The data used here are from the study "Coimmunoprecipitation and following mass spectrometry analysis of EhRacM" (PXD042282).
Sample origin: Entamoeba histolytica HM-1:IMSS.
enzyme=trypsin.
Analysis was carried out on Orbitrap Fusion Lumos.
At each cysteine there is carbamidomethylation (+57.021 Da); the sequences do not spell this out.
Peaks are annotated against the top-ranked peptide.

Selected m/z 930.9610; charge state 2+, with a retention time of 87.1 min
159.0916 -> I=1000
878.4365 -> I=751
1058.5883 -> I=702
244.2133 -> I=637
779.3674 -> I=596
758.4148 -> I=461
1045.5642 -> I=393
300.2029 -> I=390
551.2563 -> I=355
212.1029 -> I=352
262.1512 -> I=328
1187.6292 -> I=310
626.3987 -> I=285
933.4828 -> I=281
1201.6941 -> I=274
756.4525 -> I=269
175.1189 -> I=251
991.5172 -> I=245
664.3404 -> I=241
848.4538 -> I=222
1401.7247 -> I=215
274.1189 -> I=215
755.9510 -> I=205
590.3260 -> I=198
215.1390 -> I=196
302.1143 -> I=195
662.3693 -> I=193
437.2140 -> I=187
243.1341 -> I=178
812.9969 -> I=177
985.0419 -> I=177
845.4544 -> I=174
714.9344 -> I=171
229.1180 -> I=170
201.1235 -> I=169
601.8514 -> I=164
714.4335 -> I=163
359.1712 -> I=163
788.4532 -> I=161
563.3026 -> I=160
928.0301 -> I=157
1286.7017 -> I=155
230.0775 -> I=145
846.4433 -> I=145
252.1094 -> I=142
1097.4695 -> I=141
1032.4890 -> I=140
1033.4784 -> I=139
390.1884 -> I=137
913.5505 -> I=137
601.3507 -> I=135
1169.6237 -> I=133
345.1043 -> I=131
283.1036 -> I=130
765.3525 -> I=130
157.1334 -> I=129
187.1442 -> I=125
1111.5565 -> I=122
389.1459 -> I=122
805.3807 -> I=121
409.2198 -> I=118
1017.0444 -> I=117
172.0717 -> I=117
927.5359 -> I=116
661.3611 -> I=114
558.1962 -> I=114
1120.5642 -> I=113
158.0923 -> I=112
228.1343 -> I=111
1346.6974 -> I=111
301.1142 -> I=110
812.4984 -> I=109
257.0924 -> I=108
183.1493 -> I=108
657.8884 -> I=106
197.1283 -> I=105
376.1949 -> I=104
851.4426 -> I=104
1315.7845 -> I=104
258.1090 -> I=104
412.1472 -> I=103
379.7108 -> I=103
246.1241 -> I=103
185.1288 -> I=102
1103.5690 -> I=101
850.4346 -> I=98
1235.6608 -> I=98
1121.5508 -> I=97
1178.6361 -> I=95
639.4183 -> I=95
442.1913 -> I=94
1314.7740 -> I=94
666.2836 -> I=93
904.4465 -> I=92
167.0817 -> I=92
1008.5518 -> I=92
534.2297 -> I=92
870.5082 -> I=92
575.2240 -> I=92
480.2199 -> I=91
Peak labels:
- y5, 563.3026
- y6 +V, 662.3693
- y7 +W, 848.4538
- y9 +PI, 1058.5883
- y10 +E, 1187.6292
- y11 +V, 1286.7017
- y12 +D, 1401.7247
- b2 +WS, 274.1189
- b4 +WD, 575.2240
- y10-18, 1169.6237
- b3-18, 442.1913
- a2, 246.1241
- imm W, 159.0916
Peptide call: WSWDVEPIWVESSLK [0.99]
Elemental formula: C89H125N19O25; Precursor error: -1.0 ppm; Matched intensity: 19%; Backbone bonds with an ion: 8 of 14; Species: Entamoeba histolytica